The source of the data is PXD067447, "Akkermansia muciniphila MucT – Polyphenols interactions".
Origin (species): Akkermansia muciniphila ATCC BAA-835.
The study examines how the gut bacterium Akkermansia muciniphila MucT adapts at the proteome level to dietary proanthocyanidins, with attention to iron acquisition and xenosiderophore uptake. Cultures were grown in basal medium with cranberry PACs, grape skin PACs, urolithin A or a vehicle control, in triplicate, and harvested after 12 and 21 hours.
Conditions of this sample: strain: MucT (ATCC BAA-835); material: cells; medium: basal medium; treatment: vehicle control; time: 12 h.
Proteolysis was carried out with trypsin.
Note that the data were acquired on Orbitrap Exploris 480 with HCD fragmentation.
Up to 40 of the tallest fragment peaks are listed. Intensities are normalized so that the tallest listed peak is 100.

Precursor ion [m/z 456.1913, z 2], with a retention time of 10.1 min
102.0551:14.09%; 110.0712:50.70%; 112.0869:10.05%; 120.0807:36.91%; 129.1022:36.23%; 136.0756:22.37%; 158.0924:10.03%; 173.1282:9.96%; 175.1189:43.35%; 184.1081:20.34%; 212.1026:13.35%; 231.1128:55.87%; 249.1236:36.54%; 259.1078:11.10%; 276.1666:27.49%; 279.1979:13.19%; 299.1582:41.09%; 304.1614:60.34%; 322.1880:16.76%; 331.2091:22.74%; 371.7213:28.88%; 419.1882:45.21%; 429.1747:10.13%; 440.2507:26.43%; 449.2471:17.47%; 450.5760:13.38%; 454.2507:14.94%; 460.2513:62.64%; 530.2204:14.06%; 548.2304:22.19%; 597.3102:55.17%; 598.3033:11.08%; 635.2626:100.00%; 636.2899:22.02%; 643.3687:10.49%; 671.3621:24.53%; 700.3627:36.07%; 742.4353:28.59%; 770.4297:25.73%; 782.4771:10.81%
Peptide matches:
- EFSEDER: very high, 99%
Intensity explained: 36%; Cleavages seen: 5 of 6; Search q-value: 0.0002; Protein: PpiC-type peptidyl-prolyl cis-trans isomerase (Amuc_0167, B2ULW7); Observed mass: 910.368 Da; Order not shown by the fragments: E1-F2
Ions assigned: 635.26 -> y5; 304.16 -> y2; 419.19 -> y3; 175.12 -> y1; 120.08 -> immonium F; 249.12 -> a2; 548.23 -> y4; 102.06 -> a1; 530.22 -> y4-18; 259.11 -> b2-18; 112.09 -> immonium R-17; 158.09 -> y1-17